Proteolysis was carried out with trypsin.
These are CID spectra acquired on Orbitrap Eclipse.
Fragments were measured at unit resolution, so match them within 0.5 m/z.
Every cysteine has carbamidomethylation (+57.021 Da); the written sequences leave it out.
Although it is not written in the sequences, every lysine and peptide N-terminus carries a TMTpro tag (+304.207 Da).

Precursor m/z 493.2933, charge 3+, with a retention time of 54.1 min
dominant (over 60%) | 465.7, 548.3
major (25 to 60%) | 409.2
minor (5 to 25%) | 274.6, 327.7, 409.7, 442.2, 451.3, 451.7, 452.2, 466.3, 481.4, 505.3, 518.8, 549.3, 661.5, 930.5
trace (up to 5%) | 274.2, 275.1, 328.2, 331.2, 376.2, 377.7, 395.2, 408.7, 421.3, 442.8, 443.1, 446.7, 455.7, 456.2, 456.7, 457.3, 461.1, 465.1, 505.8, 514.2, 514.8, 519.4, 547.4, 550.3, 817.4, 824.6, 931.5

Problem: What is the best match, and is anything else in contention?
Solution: HPDYLPK (confident, 99%)

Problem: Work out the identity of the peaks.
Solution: 465.7 is b5^2, 548.3 is y2, 409.2 is b4^2, 451.3 is y1, 274.6 is y2^2, 549.3 is y2 13C, 442.2 is b1, 930.5 is b5, 505.3 is b6-18^2, 327.7 is b3^2, 518.8 is y6^2, 661.5 is y3, 514.2 is b6^2, 331.2 is y3^2, 931.5 is b5 13C, 824.6 is y4, 817.4 is b4

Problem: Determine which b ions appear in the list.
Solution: b1, b3, b4, b5 and b6.

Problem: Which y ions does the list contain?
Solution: y1, y2, y3, y4 and y6.